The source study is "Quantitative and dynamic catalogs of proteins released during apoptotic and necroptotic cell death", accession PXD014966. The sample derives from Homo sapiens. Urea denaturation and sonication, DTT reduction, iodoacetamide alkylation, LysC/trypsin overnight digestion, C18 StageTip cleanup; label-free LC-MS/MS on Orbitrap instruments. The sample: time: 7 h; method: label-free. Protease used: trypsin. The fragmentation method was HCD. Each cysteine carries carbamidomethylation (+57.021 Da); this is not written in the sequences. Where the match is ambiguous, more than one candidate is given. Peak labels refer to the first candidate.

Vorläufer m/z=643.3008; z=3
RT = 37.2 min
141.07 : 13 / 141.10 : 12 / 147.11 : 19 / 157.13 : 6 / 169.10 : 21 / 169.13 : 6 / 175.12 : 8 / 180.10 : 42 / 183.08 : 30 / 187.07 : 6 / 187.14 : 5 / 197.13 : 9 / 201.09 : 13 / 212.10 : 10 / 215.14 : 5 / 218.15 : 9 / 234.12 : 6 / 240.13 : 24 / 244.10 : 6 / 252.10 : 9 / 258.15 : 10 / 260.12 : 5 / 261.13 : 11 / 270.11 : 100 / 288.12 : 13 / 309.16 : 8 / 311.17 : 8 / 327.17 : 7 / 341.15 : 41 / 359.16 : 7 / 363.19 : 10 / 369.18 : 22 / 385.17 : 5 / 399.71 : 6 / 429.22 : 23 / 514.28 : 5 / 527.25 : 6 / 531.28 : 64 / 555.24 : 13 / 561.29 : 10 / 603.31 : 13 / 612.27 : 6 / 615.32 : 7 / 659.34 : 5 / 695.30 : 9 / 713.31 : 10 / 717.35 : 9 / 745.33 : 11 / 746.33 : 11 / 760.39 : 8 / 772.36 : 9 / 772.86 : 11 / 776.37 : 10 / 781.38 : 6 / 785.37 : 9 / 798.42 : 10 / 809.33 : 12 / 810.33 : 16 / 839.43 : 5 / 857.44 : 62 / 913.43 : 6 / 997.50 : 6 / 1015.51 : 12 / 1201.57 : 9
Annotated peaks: int AP-CO = 141.10 | y1 = 147.11 | int AP = 169.10 | b2-H2O = 183.08 | int EG = 187.07 | b2 = 201.09 | int APA = 240.13 | y2-H2O = 258.15 | a3 = 260.12 | b3-H2O = 270.11 | b3 = 288.12 | int PTQ-H2O = 309.16 | int APAA = 311.17 | int PTQ = 327.17 | b4-H2O = 341.15 | b4 = 359.16 | y3 = 363.19 | int PAAE = 369.18 | int EGTP = 385.17 | y8++ = 429.22 | b6 = 527.25 | y5 = 531.28 | int PAAEGE = 555.24 | y6 = 659.34 | y7 = 760.39 | y16-H2O++ = 776.37 | y16++ = 785.37 | y8-H2O = 839.43 | y8 = 857.44 | y10-H2O = 997.50 | y10 = 1015.51 | y12 = 1201.57
ID: (+42.01)-SASAPAAEGEGTPTQPASEK
Assignment confidence: secure
Mods: acetylation on the N-terminus
Calculated mass: 1926.8807 Da
Precursor error: -0.1 ppm
Backbone bonds with an ion: 12 of 19
Protein's organism: Homo sapiens